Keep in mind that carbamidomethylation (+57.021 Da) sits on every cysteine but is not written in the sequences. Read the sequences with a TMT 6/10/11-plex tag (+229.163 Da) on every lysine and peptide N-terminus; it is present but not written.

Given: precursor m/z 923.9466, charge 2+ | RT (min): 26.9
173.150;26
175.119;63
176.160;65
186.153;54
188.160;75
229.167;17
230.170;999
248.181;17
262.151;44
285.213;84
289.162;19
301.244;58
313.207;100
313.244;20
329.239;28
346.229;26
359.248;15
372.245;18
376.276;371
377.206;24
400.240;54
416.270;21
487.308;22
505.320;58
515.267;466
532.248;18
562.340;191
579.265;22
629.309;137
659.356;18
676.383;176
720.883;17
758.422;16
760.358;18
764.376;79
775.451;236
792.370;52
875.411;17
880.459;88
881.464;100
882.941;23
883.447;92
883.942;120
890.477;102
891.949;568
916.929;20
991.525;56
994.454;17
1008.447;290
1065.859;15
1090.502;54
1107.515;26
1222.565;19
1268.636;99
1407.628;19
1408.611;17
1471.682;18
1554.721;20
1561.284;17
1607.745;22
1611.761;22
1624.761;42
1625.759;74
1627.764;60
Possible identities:
- M[Oxidation]SDNYTDVNGEK	99%
Chemical formula: C71[13C]8H125N17[15N]2O29S | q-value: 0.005 | Protein: Dysferlin (Dysf, Q9ESD7) | Location: 978-989 | Protein's organism: Mus musculus | Specificity: one end was not made by the enzyme | Order taken from the database: S2-D3, N4-Y5
Explained peaks:
| m/z | ion |
|---|---|
| 230.170 | whole tag |
| 891.949 | p-64^2 |
| 515.267 | b3-64 |
| 376.276 | y1 |
| 1008.447 | b7-64 |
| 775.451 | y5 |
| 562.340 | y3 |
| 676.383 | y4 |
| 629.309 | b4-64 |
| 890.477 | y6 |
| 1268.636 | y9 |
| 505.320 | y2 |
| 991.525 | y7 |
| 400.240 | b2-64 |
| 792.370 | b5-64 |
| 1107.515 | b8-64 |
| 377.206 | b1 |
| 579.265 | b3 |
| 487.308 | y2-18 |
| 1407.628 | b11-64 |
| 659.356 | y4-17 |
| 758.422 | y5-17 |
| 359.248 | y1-17 |

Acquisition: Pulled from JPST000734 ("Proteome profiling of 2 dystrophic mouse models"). The sample was taken from Mus musculus. Proteins were digested with trypsin. The peptide ions were fragmented by HCD; the mass spectrometer was Q Exactive.